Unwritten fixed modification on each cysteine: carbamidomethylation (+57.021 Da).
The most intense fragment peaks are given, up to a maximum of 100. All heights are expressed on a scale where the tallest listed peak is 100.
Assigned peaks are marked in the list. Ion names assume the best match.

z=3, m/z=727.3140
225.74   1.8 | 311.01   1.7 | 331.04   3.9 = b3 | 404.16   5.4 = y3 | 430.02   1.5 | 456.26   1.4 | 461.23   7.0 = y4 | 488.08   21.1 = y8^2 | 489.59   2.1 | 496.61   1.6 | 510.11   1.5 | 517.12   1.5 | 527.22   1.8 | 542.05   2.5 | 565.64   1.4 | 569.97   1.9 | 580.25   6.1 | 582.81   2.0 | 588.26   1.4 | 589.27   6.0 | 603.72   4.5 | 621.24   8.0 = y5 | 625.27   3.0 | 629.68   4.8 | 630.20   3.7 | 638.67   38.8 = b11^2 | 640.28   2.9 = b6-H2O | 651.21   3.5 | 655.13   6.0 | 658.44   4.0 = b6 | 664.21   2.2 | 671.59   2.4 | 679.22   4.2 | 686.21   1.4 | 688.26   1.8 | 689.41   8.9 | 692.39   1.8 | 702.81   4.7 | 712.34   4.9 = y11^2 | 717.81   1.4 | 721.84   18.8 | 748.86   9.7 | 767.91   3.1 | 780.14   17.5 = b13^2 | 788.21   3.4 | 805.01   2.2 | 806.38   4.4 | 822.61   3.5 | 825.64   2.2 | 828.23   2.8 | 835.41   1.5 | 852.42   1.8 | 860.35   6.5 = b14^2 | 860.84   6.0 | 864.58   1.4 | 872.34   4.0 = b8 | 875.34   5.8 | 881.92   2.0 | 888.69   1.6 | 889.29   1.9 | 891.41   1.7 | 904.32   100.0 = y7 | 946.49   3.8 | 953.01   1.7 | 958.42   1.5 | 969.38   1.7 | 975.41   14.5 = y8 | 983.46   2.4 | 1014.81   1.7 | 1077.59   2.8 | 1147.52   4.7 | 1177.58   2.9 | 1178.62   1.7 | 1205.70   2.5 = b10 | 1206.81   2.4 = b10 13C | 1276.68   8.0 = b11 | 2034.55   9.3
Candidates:
* SDKPVMVDFWAPWCGPCK [0.99]
Formula: C99H142N24O26S3; Intensity explained: 56%; Bond coverage: 9 of 17; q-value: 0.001; Taxon: Desulfobacula toluolica; Residues the ladder does not order: S1-K3, P4-M6, F9-W10, P12-W13, P16-K18

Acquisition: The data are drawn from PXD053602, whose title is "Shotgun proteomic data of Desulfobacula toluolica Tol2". The sample is from Desulfobacula toluolica Tol2. Conditions of this sample: strain: Tol2; material: cells. For digestion, trypsin was used. MS used: Bruker Daltonics amaZon series. Low-resolution MS/MS; allow 0.5 m/z on fragment masses.